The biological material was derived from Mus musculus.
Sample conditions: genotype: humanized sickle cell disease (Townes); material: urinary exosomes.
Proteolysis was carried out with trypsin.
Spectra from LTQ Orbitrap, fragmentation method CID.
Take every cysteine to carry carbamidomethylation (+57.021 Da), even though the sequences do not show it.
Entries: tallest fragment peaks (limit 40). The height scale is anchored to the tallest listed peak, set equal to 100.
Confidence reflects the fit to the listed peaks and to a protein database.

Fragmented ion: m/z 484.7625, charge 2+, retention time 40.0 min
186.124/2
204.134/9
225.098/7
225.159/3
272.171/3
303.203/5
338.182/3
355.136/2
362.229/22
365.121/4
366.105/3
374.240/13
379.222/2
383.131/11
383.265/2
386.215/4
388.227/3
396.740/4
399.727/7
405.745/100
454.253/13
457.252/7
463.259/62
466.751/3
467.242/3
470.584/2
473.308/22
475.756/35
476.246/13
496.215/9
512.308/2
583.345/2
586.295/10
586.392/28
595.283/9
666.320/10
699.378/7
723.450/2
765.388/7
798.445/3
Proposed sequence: [+43.0058]-DSHLVAVGK [likely, 80%]; else none of these [long shot, 20%]
Measured neutral mass: 967.510 Da
Fragment matches:
186.124/2 [y2-H2O+]
204.134/9 [y2+]
225.098/7 [internal SH]
225.159/3 [?]
272.171/3 [?]
303.203/5 [y3+]
338.182/3 [internal SHL]
355.136/2 [a3+]
362.229/22 [y7++]
365.121/4 [b3-H2O+]
366.105/3 [?]
374.240/13 [y4+]
379.222/2 [?]
383.131/11 [b3+]
383.265/2 [internal LVAV]
386.215/4 [?]
388.227/3 [?]
396.740/4 [y8-H2O++]
399.727/7 [?]
405.745/100 [y8++]
454.253/13 [?]
457.252/7 [?]
463.259/62 [?]
466.751/3 [?]
467.242/3 [?]
470.584/2 [?]
473.308/22 [y5+]
475.756/35 [prec-H2O++]
476.246/13 [prec-NH3++]
496.215/9 [b4+]
512.308/2 [?]
583.345/2 [?]
586.295/10 [?]
586.392/28 [y6+]
595.283/9 [b5+]
666.320/10 [b6+]
699.378/7 [?]
723.450/2 [y7+]
765.388/7 [b7+]
798.445/3 [?]